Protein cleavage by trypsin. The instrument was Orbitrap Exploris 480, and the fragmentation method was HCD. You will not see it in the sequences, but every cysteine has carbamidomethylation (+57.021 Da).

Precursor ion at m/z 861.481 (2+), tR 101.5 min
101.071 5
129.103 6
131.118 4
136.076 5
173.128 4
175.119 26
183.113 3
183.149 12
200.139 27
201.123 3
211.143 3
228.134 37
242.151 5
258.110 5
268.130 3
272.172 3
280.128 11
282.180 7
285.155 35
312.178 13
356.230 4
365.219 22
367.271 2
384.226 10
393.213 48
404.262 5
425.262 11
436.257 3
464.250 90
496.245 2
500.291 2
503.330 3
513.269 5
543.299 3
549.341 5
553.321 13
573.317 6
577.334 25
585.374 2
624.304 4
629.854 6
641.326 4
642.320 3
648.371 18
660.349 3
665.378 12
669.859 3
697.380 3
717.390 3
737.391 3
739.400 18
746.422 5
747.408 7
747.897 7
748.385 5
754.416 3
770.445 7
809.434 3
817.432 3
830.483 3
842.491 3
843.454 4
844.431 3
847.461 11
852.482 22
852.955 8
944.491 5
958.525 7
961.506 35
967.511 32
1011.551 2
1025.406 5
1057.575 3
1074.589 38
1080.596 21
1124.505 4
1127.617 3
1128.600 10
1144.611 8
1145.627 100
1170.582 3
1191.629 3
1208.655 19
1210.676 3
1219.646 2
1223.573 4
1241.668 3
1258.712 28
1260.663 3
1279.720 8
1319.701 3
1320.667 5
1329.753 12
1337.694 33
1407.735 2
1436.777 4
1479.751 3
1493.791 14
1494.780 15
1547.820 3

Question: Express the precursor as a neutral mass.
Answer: Neutral mass: 1720.947 Da; formula: (m/z − 1.00728) × 2.

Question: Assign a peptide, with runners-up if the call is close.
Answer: {"[-17.0265]-QAPIAIALNTNEVTKR": "firm, 99%"}

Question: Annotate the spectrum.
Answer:
m/z 175.119: y1 +R
m/z 404.262: y3 +TK
m/z 503.330: y4 +V
m/z 746.422: y6 +NE
m/z 847.461: y7 +T
m/z 961.506: y8 +N
m/z 1074.589: y9 +L
m/z 1145.627: y10 +A
m/z 573.317: y10^2
m/z 1258.712: y11 +I
m/z 629.854: y11^2
m/z 1329.753: y12 +A
m/z 665.378: y12^2
m/z 770.445: y14^2 +PI
m/z 280.128: b3 +[-17.0265]-QAP
m/z 393.213: b4 +I
m/z 464.250: b5 +A
m/z 577.334: b6 +I
m/z 648.371: b7 +A
m/z 1127.617: y10-H2O
m/z 1128.600: y10-NH3
m/z 365.219: a4
m/z 436.257: a5
m/z 549.341: a6
m/z 852.482: precursor-H2O^2
m/z 173.128: int. VT-CO
m/z 183.113: int. VT-H2O
m/z 183.149: int. PI-CO
m/z 201.123: int. VT
m/z 211.143: int. PI
m/z 282.180: int. API
m/z 101.071: Q immonium
Likely interfering peptide: NLGVEQIDLWQLHR, 2+, precursor 860.96. Ions: b2 228.134, b3 285.155, y2 312.178, b4 384.226, y3 425.262, b5 513.269, y4 553.321, b6 641.326, y5 739.400, y7 967.511, y8 1080.596, y9 1208.655, y10 1337.694, y12 1493.791